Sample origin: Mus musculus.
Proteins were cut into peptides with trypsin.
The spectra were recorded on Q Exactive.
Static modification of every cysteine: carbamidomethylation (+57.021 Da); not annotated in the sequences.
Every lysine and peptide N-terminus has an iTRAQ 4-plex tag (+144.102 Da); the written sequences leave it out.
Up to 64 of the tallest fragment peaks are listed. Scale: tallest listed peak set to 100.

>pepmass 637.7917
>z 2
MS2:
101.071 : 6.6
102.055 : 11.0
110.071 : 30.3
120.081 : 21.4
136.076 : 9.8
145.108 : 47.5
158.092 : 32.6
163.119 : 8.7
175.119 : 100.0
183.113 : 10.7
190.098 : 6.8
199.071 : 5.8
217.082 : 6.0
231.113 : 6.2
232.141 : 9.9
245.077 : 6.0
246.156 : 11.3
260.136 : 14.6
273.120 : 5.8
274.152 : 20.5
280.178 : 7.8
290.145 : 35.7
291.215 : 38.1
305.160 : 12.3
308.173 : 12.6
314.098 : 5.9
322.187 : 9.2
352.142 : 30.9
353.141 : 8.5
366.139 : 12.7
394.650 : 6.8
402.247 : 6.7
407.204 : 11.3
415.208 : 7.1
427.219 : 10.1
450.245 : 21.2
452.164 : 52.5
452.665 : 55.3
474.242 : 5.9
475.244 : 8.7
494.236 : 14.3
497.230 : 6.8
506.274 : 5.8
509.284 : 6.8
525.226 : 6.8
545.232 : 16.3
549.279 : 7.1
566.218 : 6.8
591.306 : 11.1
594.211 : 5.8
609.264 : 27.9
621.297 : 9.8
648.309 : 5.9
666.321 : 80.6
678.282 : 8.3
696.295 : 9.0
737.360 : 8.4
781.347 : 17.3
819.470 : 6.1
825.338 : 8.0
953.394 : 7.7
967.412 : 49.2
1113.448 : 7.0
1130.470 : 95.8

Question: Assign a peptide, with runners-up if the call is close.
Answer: YGEDSEQFR (near certain)

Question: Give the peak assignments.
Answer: immonium Q 101.071, immonium E 102.055, immonium F 120.081, immonium Y 136.076, whole tag 145.108, y1-NH3 158.092, y1 175.119, internal SE-H2O 199.071, internal SE 217.082, internal ED 245.077, a1 280.178, y4++ 290.145, y2-NH3 305.160, b1 308.173, y2 322.187, y3 450.245, b3 494.236, b4 609.264, y5-H2O 648.309, y5 666.321, b5-H2O 678.282, b5 696.295, y6 781.347, b6 825.338, b7 953.394, y8 967.412

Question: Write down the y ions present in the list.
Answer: y1, y2, y3, y4, y5, y6 and y8.